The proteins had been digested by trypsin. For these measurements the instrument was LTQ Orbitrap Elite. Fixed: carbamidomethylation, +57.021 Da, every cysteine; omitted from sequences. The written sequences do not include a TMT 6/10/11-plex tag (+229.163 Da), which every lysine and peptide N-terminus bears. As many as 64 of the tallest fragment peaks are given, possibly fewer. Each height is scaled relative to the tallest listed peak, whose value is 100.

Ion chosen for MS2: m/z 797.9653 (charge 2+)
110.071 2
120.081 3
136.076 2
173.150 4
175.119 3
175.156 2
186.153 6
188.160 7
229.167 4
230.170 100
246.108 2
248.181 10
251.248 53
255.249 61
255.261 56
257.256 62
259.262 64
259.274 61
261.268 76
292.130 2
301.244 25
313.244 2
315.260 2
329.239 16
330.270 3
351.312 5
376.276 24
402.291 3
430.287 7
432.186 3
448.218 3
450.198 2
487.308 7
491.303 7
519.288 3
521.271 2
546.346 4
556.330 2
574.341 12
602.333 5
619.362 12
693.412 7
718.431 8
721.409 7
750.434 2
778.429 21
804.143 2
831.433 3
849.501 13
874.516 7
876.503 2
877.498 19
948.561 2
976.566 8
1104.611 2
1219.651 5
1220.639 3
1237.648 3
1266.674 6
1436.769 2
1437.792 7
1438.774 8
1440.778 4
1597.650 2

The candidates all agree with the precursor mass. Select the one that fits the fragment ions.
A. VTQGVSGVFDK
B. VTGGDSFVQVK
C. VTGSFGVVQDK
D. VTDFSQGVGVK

The answer is C. b and y ions matched: 8 for A, 6 for B, 14 for C and 5 for D.

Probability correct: 0.99
Assignments: 120.081 (immonium F) | 230.170 (intact tag) | 246.108 (int TGS) | 292.130 (int GSF) | 301.244 (a1) | 329.239 (b1) | 376.276 (y1) | 402.291 (a2) | 430.287 (b2) | 487.308 (b3) | 491.303 (y2) | 546.346 (a4) | 556.330 (b4-H2O) | 574.341 (b4) | 602.333 (y3-NH3) | 619.362 (y3) | 693.412 (a5) | 718.431 (y4) | 721.409 (b5) | 750.434 (a6) | 778.429 (b6) | 849.501 (a7) | 874.516 (y6) | 877.498 (b7) | 976.566 (b8) | 1219.651 (b10)